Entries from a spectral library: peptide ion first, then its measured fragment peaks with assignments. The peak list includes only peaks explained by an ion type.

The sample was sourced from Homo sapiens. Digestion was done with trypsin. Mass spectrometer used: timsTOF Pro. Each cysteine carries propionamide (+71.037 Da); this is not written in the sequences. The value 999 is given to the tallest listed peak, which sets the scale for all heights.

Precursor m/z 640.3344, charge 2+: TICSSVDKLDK
262.143|139 = y2,357.216|100 = y3-H2O,375.224|134 = y3,533.268|458 = y9²⁺,
558.766|125 = b10-NH3²⁺,589.806|128 = y10²⁺,717.417|250 = y6,804.450|147 = y7,
891.477|522 = y8,1065.524|999 = y9
Posterior probability: 99%

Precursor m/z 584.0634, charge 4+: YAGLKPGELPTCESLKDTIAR
359.245|102 = y3,412.223|151 = int KPGE,460.293|355 = y4,502.197|130 = int PTCE,
557.310|107 = y5-H2O,575.316|625 = y5,595.300|121 = y10-NH3²⁺,603.815|98 = y10²⁺,
654.333|228 = y11²⁺,654.841|254 = y11²⁺+i,702.862|999 = y12²⁺,703.410|446 = y6,
759.399|178 = y13²⁺,816.420|252 = b8,816.494|193 = y7,900.966|451 = y16²⁺,
903.525|396 = y8,929.508|113 = b9,1032.560|198 = y9,1206.620|180 = y10,
1207.613|183 = y10+i,1404.709|236 = y12
Posterior probability: 99%

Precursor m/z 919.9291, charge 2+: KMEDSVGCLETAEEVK
375.225|313 = y3,389.187|277 = b3,504.215|999 = b4,504.274|307 = y4,
573.238|191 = b5-H2O,575.304|229 = y5,591.237|204 = b5,672.302|312 = b6-H2O,
676.348|291 = y6,690.316|467 = b6,717.324|163 = y13-NH3²⁺,747.340|166 = b7,
787.387|144 = y7-H2O,805.394|258 = y7,911.427|277 = precursor-NH3²⁺,911.925|410 = precursor-NH3²⁺+i,
1149.546|791 = y10
Posterior probability: 99%